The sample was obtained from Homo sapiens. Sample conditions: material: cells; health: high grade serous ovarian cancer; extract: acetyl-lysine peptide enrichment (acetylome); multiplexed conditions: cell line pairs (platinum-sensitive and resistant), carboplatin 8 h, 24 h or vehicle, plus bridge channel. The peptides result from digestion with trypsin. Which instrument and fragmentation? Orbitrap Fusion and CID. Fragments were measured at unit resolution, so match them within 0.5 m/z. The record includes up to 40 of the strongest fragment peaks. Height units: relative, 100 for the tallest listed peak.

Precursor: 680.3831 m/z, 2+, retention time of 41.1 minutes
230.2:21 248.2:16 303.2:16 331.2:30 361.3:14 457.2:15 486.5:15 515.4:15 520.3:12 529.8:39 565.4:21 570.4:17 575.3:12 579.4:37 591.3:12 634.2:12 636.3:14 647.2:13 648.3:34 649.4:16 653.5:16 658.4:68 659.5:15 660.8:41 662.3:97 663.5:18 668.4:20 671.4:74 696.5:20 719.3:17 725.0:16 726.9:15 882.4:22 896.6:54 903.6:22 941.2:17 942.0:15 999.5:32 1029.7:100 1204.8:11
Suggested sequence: [TMT6plex]-TPFGK[Acetyl]TPGQR, probability 90%
Calculated mass: 1358.7509 Da | Precursor mass error: +0.5 ppm | From protein: Spindlin-1 (SPIN1, Q9Y657) | Position in protein: 3-12 | Order not fixed by the main ion series: P2-F3, G4-T6, P7-R10
Assigned peaks:
mz,ion
457.2,y4
1029.7,y9
515.4,y9++
331.2,b1
575.3,b3
903.6,b6
303.2,y2 or a1
671.4,parent-H2O++